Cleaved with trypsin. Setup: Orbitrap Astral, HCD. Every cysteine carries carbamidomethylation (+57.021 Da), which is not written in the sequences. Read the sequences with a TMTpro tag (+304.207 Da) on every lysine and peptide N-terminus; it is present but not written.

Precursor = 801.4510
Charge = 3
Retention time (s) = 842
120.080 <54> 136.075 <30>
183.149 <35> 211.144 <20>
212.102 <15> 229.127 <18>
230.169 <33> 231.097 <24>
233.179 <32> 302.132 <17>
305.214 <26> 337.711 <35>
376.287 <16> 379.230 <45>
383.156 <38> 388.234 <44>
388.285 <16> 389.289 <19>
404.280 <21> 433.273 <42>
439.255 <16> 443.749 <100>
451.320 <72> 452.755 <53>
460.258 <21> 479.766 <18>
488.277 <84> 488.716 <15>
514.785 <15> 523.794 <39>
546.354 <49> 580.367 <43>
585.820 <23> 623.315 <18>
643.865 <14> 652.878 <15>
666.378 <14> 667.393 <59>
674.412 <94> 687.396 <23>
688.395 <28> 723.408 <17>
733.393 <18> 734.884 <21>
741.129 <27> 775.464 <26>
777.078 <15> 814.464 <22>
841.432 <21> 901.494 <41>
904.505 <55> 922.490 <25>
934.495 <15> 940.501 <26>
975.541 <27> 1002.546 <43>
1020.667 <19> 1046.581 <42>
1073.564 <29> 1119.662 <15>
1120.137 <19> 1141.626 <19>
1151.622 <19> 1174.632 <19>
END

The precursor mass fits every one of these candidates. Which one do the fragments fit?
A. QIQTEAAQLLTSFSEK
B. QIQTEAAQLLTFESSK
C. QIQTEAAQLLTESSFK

The answer is QIQTEAAQLLTSFSEK, option A.

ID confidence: 0.99
Ion assignments: 120.08 -> immonium F | 302.13 -> internal TEA | 305.21 -> intact tag | 433.27 -> b1 | 451.32 -> y1 | 546.35 -> b2 | 580.37 -> y2 | 667.39 -> y3 | 674.41 -> b3 | 775.46 -> b4 | 814.46 -> y4 | 901.49 -> y5 | 904.51 -> b5 | 975.54 -> b6 | 1002.55 -> y6 | 1046.58 -> b7 | 1174.63 -> b8